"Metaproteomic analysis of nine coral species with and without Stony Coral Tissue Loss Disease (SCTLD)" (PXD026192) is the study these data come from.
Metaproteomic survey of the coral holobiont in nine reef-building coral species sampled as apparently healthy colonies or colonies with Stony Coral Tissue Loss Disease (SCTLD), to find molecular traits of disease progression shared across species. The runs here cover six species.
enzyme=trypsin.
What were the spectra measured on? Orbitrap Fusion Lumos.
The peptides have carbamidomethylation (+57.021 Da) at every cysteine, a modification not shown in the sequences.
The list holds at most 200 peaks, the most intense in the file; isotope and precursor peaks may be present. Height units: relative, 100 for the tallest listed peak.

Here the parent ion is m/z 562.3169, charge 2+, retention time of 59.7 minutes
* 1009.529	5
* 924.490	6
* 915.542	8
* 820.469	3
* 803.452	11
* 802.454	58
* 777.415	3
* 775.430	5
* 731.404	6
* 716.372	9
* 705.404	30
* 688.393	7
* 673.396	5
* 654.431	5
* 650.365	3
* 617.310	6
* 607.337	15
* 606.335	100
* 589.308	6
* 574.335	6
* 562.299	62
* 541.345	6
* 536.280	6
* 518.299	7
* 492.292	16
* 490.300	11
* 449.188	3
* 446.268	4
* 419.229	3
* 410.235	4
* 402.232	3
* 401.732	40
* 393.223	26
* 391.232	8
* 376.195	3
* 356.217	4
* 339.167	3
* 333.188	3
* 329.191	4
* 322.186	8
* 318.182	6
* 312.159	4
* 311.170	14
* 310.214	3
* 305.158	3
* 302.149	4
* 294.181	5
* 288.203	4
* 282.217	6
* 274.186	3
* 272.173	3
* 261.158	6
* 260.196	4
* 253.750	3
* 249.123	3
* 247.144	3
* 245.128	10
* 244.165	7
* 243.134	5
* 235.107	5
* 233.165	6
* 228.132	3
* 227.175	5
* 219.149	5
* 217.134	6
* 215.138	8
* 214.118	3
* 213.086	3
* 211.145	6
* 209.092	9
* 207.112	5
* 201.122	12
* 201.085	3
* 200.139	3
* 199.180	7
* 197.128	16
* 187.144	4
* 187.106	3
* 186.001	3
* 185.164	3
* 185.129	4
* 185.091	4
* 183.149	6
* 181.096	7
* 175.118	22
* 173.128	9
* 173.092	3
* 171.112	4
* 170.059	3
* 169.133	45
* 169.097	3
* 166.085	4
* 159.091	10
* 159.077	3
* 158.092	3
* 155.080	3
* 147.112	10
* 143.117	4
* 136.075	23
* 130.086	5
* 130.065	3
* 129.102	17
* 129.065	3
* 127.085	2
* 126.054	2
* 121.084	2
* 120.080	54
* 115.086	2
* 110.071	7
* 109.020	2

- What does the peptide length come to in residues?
  10 amino acid residues.

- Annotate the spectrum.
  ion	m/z
y1 +R	175.118
y2 +F	322.186
y3 +A	393.223
y4 +V	492.292
y5 +N	606.335
y6 +V	705.404
y7++ +P	401.732
y8 +L	915.542
b2 +(pyro)-QP	209.092
b4 +LP	419.229
b5 +V	518.299
b7 +NV	731.404
y1-NH3	158.092
y2-NH3	305.158
y3-NH3	376.195
y5-NH3	589.308
a2	181.096
a3	294.181
a4	391.232
a5	490.300
internal VA-CO	143.117
internal PV-CO	169.133
internal VA	171.112
internal PL-CO	183.149
internal PV	197.128
internal PL	211.145
internal VN	214.118
internal LPV	310.214
internal PVN	311.170
internal VAF	318.182
Imm-F	120.080
Imm-F 13C	121.084
y7++ 13C	402.232
y5 13C	607.337

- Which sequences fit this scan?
  (pyro)-QPLPVNVAFR
Assignment confidence: 99%
Alternative assignments: -